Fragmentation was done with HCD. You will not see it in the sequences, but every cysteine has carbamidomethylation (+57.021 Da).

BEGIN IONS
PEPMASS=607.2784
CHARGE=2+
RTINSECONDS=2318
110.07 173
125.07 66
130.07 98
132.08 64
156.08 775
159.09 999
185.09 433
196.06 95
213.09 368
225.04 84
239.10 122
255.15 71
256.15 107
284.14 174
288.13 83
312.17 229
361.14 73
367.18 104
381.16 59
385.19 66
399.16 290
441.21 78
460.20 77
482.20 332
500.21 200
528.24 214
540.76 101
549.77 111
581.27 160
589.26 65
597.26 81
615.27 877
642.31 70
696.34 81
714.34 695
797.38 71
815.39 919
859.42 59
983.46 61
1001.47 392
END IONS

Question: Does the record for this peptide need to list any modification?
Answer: No modifications to list.

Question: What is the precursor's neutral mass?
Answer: 1212.542 Da, obtained as 2 × (m/z − 1.00728).

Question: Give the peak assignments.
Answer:
156.08 → y(1) +H
255.15 → y(2) +V
312.17 → y(3) +G
441.21 → y(4) +E
528.24 → y(5) +S
615.27 → y(6) +S
714.34 → y(7) +V
815.39 → y(8) +T
1001.47 → y(9) +W
549.77 → y(10)^2 +P
213.09 → b(2) +DP
399.16 → b(3) +W
500.21 → b(4) +T
597.26 → y(6)-H2O
797.38 → y(8)-H2O
983.46 → y(9)-H2O
540.76 → y(10)-H2O^2
381.16 → b(3)-H2O
482.20 → b(4)-H2O
581.27 → b(5)-H2O
185.09 → a(2)
256.15 → internal-PW-CO
284.14 → internal-PW
288.13 → internal-WT
361.14 → internal-SSEG
367.18 → internal-PWT-H2O
385.19 → internal-PWT
110.07 → Imm-H
159.09 → Imm-W

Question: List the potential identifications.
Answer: DPWTVSSEGVH, confident, 99%

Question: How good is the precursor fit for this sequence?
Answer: +0.9 ppm, based on a calculated m/z of 607.2778.